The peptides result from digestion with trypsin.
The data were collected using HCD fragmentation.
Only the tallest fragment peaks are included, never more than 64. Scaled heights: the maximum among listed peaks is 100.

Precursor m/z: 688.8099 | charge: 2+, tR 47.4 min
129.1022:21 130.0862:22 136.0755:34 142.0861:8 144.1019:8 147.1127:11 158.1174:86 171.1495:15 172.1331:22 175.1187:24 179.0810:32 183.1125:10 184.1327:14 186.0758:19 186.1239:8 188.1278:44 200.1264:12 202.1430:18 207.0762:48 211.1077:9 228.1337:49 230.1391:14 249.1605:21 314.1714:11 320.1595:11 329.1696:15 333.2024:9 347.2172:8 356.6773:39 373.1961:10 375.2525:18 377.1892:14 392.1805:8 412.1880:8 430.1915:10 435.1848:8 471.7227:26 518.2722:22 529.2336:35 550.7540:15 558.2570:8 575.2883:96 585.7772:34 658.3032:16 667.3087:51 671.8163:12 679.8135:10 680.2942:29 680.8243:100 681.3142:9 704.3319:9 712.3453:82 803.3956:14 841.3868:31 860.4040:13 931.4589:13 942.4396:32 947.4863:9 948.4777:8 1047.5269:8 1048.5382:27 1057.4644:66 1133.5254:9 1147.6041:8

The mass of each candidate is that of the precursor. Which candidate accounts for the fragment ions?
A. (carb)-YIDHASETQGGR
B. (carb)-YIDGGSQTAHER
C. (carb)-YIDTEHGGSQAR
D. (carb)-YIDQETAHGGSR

C
Matched b and y ions by option: 10 for A, 9 for B, 14 for C and 9 for D.

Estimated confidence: 99%
Peak identities: 136.08 [imm Y], 175.12 [y1], 179.08 [a1], 207.08 [b1], 320.16 [b2], 356.68 [y7²⁺], 435.18 [b3], 471.72 [y9²⁺], 518.27 [y5], 529.23 [y10²⁺], 558.26 [y6-NH3], 575.29 [y6], 585.78 [y11²⁺], 680.29 [prec-NH3²⁺], 712.35 [y7], 841.39 [y8], 942.44 [y9], 1057.46 [y10]